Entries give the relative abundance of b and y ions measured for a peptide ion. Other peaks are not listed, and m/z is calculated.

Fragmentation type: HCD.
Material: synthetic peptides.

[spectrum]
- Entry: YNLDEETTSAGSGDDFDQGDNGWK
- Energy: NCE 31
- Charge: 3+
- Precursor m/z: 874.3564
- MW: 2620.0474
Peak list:
147.113,91 [y1];278.114,54 [b2]
333.192,21 [y2];390.214,25 [y3]
391.198,13 [b3];504.257,27 [y4]
506.225,23 [b4];619.283,32 [y5]
676.305,66 [y6];720.787,7 [y13++]
749.297,5 [y14++];764.310,24 [b6]
784.816,14 [y15++];804.363,33 [y7]
919.390,100 [y8];1066.459,41 [y9]
1181.486,10 [y10];1181.496,10 [b11]
1296.513,22 [y11];1353.534,19 [y12]
1440.566,10 [y13];1440.576,10 [b14]
1497.588,2 [y14];1568.625,1 [y15]
1756.704,8 [y17]

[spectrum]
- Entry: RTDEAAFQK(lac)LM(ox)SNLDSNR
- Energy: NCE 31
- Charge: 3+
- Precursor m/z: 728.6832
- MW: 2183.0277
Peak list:
175.119,37 [y1];289.162,20 [y2]
373.183,14 [b3];376.194,45 [y3]
396.188,11 [b7++];403.194,14 [y7++]
476.711,4 [y8++];491.221,38 [y4]
502.226,14 [b4];533.253,5 [y9++]
560.275,85 [b9++];573.263,33 [b5]
604.305,11 [y5];644.300,85 [b6]
697.341,11 [y11++];718.348,23 [y6]
791.368,41 [b7];805.380,100 [y7]
806.393,17 [y13++];847.414,5 [b14++]
919.427,74 [b8];952.415,74 [y8]
1065.499,40 [y9];1119.543,49 [b9]
1232.627,13 [b10];1265.615,16 [y10]
1393.674,5 [y11];1466.694,1 [b12]

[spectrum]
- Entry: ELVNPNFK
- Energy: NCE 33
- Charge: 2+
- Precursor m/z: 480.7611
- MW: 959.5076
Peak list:
147.113,18 [y1];243.134,21 [b2]
294.181,23 [y2];408.224,15 [y3]
505.277,100 [y4];619.320,39 [y5]
718.388,31 [y6];831.472,2 [y7]

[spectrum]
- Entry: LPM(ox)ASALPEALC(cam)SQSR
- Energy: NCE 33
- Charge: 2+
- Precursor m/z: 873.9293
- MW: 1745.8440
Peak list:
175.119,100 [y1];211.144,12 [b2]
262.151,10 [y2];358.180,10 [b3]
429.217,24 [b4];477.242,10 [y4]
587.286,74 [b6];700.370,10 [b7]
821.393,12 [y7]

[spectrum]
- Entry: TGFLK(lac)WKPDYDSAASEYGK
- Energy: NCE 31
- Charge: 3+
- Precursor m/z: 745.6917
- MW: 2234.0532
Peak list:
147.113,44 [y1];159.076,59 [b2]
204.134,47 [y2];306.145,94 [b3]
310.176,2 [b5++];363.177,13 [y7++]
367.198,77 [y3];419.229,16 [b4]
496.240,7 [y4];583.272,18 [y5]
619.345,39 [b5];651.778,18 [y12++]
654.309,49 [y6];712.348,5 [b11++]
715.825,48 [y13++];725.346,30 [y7]
791.383,13 [b13++];805.424,21 [b6]
808.865,33 [y14++];812.378,40 [y8]
908.923,76 [y15++];927.405,40 [y9]
933.519,2 [b7];965.465,35 [y16++]
1067.510,12 [y18++];1090.469,10 [y10]
1145.599,5 [b9];1205.496,12 [y11]
1302.548,100 [y12];1430.643,11 [y13]
1510.721,7 [b12];1616.723,7 [y14]

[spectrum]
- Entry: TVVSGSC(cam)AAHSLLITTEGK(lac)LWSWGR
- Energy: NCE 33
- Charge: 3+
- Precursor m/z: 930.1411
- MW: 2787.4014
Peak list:
175.119,54 [y1];201.123,100 [b2]
232.140,38 [y2];300.192,15 [b3]
387.224,9 [b4];418.220,39 [y3]
505.252,71 [y4];691.331,80 [y5]
804.415,70 [y6];866.475,10 [y14++]
978.521,13 [y16++];1004.531,20 [y7]
1061.553,100 [y8];1190.595,57 [y9]
1291.643,51 [y10];1392.691,72 [y11]
1505.775,12 [y12];1618.859,17 [y13]
1818.975,15 [y15]

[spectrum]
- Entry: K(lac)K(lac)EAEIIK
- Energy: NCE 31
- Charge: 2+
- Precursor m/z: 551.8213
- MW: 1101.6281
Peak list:
147.113,100 [y1];260.197,33 [y2]
365.685,1 [b5++];373.281,9 [y3]
401.239,23 [b2];422.227,3 [b6++]
502.324,5 [y4];530.282,25 [b3]
573.361,17 [y5];601.319,12 [b4]
702.403,54 [y6];730.362,21 [b5]
843.446,37 [b6];902.519,39 [y7]
956.530,3 [b7]

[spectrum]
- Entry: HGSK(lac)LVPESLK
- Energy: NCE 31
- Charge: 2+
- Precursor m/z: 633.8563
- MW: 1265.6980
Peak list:
147.113,79 [y1];195.088,56 [b2]
260.197,25 [y2];282.120,14 [b3]
347.229,71 [y3];396.224,5 [b7++]
476.271,2 [y4];482.236,15 [b4]
573.324,100 [y5];595.320,47 [b5]
672.393,7 [y6];694.388,93 [b6]
785.477,4 [y7];791.441,12 [b7]
920.484,9 [b8];985.593,2 [y8]
1007.516,8 [b9];1072.625,8 [y9]
1120.600,1 [b10];1129.646,34 [y10]

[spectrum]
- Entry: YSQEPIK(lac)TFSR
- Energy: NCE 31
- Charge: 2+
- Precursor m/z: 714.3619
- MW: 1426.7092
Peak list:
175.119,15 [y1];251.103,6 [b2]
262.151,4 [y2];355.695,1 [y5++]
379.161,7 [b3];409.219,7 [y3]
460.764,14 [y7++];508.204,8 [b4]
510.267,17 [y4];605.257,1 [b5]
632.830,1 [y10++];710.383,17 [y5]
718.341,1 [b6];823.467,5 [y6]
918.457,1 [b7];920.520,100 [y7]
1049.563,19 [y8];1177.621,5 [y9]
1253.605,1 [b10];1264.653,3 [y10]

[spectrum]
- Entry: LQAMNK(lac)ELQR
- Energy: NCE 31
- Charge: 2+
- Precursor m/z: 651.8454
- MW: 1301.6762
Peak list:
175.119,67 [y1];242.150,78 [b2]
303.178,7 [y2];313.187,45 [b3]
416.262,14 [y3];444.228,5 [b4]
495.755,6 [y7++];500.760,1 [b8++]
545.304,26 [y4];595.303,4 [y9++]
745.420,12 [y5];758.387,4 [b6]
859.463,58 [y6];887.429,1 [b7]
990.504,34 [y7];1000.513,5 [b8]
1061.541,100 [y8];1189.599,4 [y9]

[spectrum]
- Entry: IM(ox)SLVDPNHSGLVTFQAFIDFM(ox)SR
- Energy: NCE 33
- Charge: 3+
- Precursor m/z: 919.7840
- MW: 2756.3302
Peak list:
175.119,100 [y1];261.127,73 [b2]
348.159,51 [b3];461.243,34 [b4]
556.255,37 [y4];671.282,43 [y5]
784.366,37 [y6];931.434,37 [y7]
1002.471,90 [y8]

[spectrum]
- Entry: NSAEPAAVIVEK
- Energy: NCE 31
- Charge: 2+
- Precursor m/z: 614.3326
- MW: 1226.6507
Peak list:
147.113,27 [y1];202.082,80 [b2]
273.119,53 [b3];276.155,28 [y2]
375.224,16 [y3];402.162,9 [b4]
413.755,22 [y8++];478.277,1 [y9++]
488.308,25 [y4];499.215,1 [b5]
557.311,1 [y11++];587.376,10 [y5]
658.413,7 [y6];729.451,8 [y7]
740.357,5 [b8];826.503,100 [y8]
955.546,19 [y9];1026.583,25 [y10]
1113.615,1 [y11]

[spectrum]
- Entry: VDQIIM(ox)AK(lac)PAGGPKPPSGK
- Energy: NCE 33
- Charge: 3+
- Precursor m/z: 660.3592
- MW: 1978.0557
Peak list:
147.113,5 [y1];204.134,2 [y2]
215.103,11 [b2];291.166,1 [y3]
343.161,47 [b3];355.713,1 [y7++]
384.224,1 [y8++];388.219,4 [y4]
412.735,2 [y9++];448.253,2 [y10++]
456.245,11 [b4];485.272,35 [y5]
496.780,22 [y11++];569.329,3 [b5]
596.838,10 [y12++];632.356,5 [y13++]
705.874,10 [y14++];710.420,5 [y7]
716.365,1 [b6];762.416,12 [y15++]
767.441,4 [y8];787.402,1 [b7]
818.958,2 [y16++];824.462,14 [y9]
895.500,7 [y10];940.501,1 [y18++]
992.552,100 [y11];1192.668,6 [y12]
1263.706,9 [y13];1410.741,1 [y14]

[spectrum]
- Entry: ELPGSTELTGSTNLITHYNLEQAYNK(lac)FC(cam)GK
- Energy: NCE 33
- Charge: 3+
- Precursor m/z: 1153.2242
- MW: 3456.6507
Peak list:
147.113,100 [y1];243.134,54 [b2]
585.288,78 [b6];853.896,82 [y13++]
1071.539,39 [b20++];1143.055,38 [y18++]
1317.140,78 [b24++]